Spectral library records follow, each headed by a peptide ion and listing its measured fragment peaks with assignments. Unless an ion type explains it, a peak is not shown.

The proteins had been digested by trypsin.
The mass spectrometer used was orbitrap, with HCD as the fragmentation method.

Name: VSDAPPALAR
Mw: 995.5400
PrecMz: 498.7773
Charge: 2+
peakList:
  159.113: 19  # a2
  169.098: 7  # b2-H2O
  175.119: 11  # y1
  187.108: 17  # b2
  264.169: 5  # y5^2
  274.103: 9  # int. SDA
  284.124: 14  # b3-H2O
  302.134: 31  # b3
  312.694: 40  # y6^2
  345.176: 5  # a4
  373.171: 5  # b4
  527.329: 28  # y5
  624.382: 100  # y6
  695.419: 37  # y7
  810.445: 40  # y8
  879.469: 5  # y9-H2O
  897.482: 26  # y9
Estimated confidence: 99%